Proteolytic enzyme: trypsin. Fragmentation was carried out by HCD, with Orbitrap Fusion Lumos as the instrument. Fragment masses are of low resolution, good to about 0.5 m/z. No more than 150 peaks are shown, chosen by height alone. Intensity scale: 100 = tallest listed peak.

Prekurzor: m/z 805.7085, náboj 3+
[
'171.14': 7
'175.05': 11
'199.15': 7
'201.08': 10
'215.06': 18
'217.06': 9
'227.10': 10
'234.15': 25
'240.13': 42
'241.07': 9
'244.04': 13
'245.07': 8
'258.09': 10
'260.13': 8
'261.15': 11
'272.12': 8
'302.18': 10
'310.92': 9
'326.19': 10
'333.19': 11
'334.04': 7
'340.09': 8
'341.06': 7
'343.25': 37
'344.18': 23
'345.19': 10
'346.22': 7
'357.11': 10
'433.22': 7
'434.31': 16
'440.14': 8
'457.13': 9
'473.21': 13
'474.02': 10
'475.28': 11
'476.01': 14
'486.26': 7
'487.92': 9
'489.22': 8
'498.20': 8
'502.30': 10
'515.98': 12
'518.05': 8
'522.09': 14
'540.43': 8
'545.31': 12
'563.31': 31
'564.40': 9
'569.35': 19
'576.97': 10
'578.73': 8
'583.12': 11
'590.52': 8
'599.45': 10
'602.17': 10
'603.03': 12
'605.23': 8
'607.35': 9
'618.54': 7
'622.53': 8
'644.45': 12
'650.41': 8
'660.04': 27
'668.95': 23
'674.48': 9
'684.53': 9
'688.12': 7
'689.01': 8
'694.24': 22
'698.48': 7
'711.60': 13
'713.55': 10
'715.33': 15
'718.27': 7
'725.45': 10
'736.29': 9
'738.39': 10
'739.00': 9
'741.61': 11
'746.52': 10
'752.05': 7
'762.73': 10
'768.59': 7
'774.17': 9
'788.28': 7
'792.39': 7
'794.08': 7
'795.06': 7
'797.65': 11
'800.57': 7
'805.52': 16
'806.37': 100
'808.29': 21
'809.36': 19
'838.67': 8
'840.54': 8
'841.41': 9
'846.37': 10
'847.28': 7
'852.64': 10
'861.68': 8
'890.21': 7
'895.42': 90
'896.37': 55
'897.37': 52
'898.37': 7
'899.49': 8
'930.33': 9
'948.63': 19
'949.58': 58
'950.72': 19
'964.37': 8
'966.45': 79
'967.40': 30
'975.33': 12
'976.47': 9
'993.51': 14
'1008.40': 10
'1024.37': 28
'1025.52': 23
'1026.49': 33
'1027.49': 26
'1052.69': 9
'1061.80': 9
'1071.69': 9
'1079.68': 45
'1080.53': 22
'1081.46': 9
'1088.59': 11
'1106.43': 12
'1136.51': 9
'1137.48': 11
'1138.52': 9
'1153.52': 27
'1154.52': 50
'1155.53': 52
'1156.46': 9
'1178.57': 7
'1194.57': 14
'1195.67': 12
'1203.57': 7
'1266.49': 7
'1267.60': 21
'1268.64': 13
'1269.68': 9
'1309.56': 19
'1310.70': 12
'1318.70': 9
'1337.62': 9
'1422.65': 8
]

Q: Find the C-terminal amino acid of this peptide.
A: It is lysine (K).

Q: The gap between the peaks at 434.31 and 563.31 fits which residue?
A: The residue mass of glutamate (E) is 129.04, which matches the gap of 129.00.

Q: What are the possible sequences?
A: EKSEMKMEIDDLASNMETVSK
Est. probability: 99%

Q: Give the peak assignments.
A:
- 234.15: y_2
- 240.13: b_2-18
- 258.09: b_2
- 333.19: y_3
- 434.31: y_4
- 540.43: y_10^2
- 545.31: y_5-18
- 563.31: y_5
- 564.40: y_5 M+1
- 605.23: b_5
- 618.54: b_16^3
- 668.95: b_11^2
- 715.33: b_6-18
- 725.45: b_12^2
- 846.37: b_7-18
- 861.68: b_15^2
- 895.42: y_8
- 896.37: y_8 M+1
- 966.45: y_9
- 967.40: y_9 M+1
- 993.51: b_8
- 1079.68: y_19^2
- 1106.43: b_9
- 1194.57: y_11
- 1195.67: y_11 M+1
- 1203.57: b_10-18
- 1309.56: y_12
- 1310.70: y_12 M+1
- 1422.65: y_13

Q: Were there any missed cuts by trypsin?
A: 2, located after K2 and K6.